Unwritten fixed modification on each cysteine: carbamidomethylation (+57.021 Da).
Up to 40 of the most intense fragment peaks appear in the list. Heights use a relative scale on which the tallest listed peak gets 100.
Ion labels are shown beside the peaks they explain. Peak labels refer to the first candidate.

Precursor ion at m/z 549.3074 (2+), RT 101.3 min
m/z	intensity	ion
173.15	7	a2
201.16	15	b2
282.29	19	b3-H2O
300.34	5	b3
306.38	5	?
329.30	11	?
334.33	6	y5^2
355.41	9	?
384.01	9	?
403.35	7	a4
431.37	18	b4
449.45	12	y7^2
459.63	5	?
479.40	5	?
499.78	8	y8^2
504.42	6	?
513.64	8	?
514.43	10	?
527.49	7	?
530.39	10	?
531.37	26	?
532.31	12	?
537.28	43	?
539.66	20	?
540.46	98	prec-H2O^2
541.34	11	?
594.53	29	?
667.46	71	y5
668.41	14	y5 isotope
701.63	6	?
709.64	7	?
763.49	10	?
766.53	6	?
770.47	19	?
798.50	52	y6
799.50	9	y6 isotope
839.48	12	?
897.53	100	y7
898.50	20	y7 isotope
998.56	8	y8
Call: VTVMPFYLK (95%)
Modified residues: none
Chemical formula: C54H84N10O12S
Monoisotopic mass: 1096.5991 Da
Mass error: +1.1 ppm
Share of listed intensity explained: 62%
Bonds covered: 4 of 8
Residues the ladder does not order: P5-K9

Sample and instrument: Sample from Magallana gigas. Proteins were proteolysed with trypsin. Note that fragmentation was by CID. MS2 resolution: low (0.5 m/z tolerance).